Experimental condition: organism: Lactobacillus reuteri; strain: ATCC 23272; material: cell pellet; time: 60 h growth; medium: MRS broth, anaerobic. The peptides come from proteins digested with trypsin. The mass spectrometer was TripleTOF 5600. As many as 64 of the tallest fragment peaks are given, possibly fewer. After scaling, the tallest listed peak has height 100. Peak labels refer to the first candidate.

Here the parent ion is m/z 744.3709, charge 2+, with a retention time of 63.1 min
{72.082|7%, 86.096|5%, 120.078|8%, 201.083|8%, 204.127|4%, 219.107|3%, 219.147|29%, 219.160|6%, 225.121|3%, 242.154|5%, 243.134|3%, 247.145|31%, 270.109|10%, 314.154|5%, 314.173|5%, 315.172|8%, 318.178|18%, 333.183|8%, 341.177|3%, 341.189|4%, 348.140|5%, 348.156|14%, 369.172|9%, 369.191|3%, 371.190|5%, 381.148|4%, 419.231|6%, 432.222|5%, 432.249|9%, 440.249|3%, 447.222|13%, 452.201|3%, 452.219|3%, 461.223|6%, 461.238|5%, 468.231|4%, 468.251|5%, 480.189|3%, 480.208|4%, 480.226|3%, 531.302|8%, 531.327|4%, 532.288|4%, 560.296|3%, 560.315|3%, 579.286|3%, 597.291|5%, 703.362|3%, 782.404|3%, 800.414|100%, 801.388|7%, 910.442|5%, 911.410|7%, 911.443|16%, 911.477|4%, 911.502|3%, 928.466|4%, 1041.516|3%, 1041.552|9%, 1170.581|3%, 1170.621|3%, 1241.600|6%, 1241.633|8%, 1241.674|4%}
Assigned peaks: 204.127 y2+ +GK, 333.183 y3+ +E, 432.249 y4+ +V, 531.302 y5+ +V, 703.362 y7+ +GD, 800.414 y8+ +P, 928.466 y9+ +Q, 1041.552 y10+ +L, 1170.581 y11+ +E, 1241.633 y12+ +A, 247.145 b2+ +VF, 318.178 b3+ +A, 447.222 b4+ +E, 560.315 b5+ +L, 315.172 y3-H2O+, 782.404 y8-H2O+, 910.442 y9-H2O+, 911.443 y9-NH3+, 219.147 a2+, 419.231 a4+, 201.083 int(AE), 225.121 int(EL-H2O), 242.154 int(LQ), 243.134 int(EL), 270.109 int(PGD), 314.173 int(AEL), 348.156 int(FAE), 369.172 int(PGDV), 371.190 int(ELQ), 461.238 int(FAEL), 468.251 int(ELQP), 597.291 int(PGDVVE), 72.082 imm. V, 86.096 imm. L/I, 120.078 imm. F
Best hit: VFAELQPGDVVEGK (0.99)
Modifications: none; Monoisotopic mass: 1486.7668 Da; Matched intensity: 77%; Bond coverage: 10 of 13; Source protein: SSU ribosomal protein S1P (Lreu_0763, A5VJK3); Species: Limosilactobacillus reuteri; Residues the ladder does not order: V1-F2, G8-D9, G13-K14